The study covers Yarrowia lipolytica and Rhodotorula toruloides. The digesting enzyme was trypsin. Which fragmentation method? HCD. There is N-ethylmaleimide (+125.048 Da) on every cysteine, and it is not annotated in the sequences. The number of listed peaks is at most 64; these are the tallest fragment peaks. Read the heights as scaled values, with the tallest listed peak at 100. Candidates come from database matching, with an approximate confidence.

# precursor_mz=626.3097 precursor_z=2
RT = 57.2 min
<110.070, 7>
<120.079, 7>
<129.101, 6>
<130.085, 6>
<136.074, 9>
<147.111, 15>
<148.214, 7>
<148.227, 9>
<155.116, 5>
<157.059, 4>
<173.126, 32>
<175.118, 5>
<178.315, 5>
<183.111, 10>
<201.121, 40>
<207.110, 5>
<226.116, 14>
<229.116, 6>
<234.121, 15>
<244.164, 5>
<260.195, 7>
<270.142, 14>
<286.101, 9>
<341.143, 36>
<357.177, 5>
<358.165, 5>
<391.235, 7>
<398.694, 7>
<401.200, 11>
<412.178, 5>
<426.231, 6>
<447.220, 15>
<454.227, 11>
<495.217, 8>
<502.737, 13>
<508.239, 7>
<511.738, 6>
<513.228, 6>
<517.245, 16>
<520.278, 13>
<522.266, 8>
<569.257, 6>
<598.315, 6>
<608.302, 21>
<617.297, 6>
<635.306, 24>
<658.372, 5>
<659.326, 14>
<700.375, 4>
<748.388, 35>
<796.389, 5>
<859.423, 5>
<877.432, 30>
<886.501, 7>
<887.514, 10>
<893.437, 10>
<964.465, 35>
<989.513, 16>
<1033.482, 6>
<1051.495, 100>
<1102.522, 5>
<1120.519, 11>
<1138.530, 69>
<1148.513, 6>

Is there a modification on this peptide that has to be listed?
Yes, this peptide carries deamidation on Q8.

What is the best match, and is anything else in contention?
LSSSEIDQ(+0.98)MIK [secure, 99%]

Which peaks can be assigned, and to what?
m/z 147.111: y1 +K
m/z 260.195: y2 +I
m/z 391.235: y3 +M
m/z 520.278: y4 +Q(+0.98)
m/z 635.306: y5 +D
m/z 748.388: y6 +I
m/z 877.432: y7 +E
m/z 964.465: y8 +S
m/z 1051.495: y9 +S
m/z 1138.530: y10 +S
m/z 201.121: b2 +LS
m/z 129.101: y1-H2O
m/z 130.085: y1-NH3
m/z 859.423: y7-H2O
m/z 1033.482: y9-H2O
m/z 517.245: y9-H2O++
m/z 1120.519: y10-H2O
m/z 183.111: b2-H2O
m/z 270.142: b3-H2O
m/z 357.177: b4-H2O
m/z 173.126: a2
m/z 617.297: precursor-H2O++
m/z 229.116: int. ID